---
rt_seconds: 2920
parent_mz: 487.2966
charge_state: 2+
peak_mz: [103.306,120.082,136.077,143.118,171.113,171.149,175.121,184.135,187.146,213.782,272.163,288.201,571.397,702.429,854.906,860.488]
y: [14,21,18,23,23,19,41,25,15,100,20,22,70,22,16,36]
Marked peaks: 175.121 is y1; 288.201 is y2; 571.397 is y5; 702.429 is y6; 860.488 is y8; 171.113 is b2; 272.163 is b3; 143.118 is a2
Candidate: LGTMGLILR
Estimated probability: 99%
Formula: C43H80N12O11S
Calculated mass: 972.5790 Da
Mass error: -0.4 ppm
Matched intensity: 53%
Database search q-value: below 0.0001
Precursor neutral mass: 972.579 Da
Stretches of unproven order: G5-I7

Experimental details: The sample was prepared from Mycobacterium tuberculosis. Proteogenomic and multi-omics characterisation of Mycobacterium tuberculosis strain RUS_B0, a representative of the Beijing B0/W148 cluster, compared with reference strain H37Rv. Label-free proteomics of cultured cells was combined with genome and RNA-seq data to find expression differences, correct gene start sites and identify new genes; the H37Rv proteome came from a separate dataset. Experimental condition: material: cells; medium: Middlebrook 7H9 with OADC; extract: whole-cell lysate, in-gel trypsin digest. Digestion of the proteins employed trypsin. The mass spectrometer used for acquisition was Q Exactive.